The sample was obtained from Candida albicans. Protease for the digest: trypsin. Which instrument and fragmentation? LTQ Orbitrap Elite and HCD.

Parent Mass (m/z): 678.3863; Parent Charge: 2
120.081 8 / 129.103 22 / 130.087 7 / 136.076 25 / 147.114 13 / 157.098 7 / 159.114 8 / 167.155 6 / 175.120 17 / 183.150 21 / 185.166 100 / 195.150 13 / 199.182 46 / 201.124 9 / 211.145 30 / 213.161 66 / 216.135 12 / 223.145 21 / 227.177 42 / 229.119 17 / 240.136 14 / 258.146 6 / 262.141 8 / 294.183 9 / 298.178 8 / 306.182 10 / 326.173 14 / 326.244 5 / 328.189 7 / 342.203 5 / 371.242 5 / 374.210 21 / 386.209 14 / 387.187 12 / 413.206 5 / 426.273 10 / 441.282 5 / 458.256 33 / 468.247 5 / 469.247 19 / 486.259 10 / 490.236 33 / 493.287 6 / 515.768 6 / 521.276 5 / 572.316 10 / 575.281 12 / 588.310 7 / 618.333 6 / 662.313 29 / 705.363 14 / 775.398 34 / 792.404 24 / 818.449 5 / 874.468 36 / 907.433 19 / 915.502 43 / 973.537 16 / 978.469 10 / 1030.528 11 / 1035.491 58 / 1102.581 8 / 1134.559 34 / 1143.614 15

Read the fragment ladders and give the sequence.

The precursor is at m/z 678.3863, its charge is 2+, and its neutral mass is 1354.758 Da.

From a start of water plus a proton (19.018), the y ions read from the C-terminal end:
y1 147.114: +128.096 = K
y2 262.141: +115.027 = D
y4 490.236: +228.095 = a mass that would fit D + L/I, or E + V, or M + P, or N + N
y5 618.333: +128.097 = K
y6 705.363: +87.030 = S
y7 818.449: +113.086 = L/I
y8 915.502: +97.053 = P
y9 1030.528: +115.026 = D
y10 1143.614: +113.086 = L/I
Last y ion to whole peptide (MH+): 212.15 = a mass that would fit L/I + V

b series, N-terminal end first, starting from the mass of a proton (1.007):
b2 213.161: +212.154 = a mass that would fit L/I + V
b3 326.244: +113.083 = L/I

Partial sequence: [212.154]LDPLSK[228.095]DK. L is written for L/I.

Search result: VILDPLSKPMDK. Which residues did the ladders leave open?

- VI: calculated 212.152, observed 212.154
- PM: calculated 228.093, observed 228.095
The whole peptide comes to 1354.753 Da, against 1354.758 measured.

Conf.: high, 99%
Explained peaks: 129.103 -> y1-H2O, 130.087 -> y1-NH3, 147.114 -> y1, 185.166 -> a2, 195.150 -> b2-H2O, 213.161 -> b2, 262.141 -> y2, 298.178 -> internal-PLS, 326.173 -> internal-LDP, 326.244 -> b3, 342.203 -> internal-ILD, 413.206 -> internal-DPLS, 426.273 -> internal-PLSK, 458.256 -> y8++, 490.236 -> y4, 515.768 -> y9++, 572.316 -> y10++, 618.333 -> y5, 705.363 -> y6, 818.449 -> y7, 915.502 -> y8, 1030.528 -> y9, 1143.614 -> y10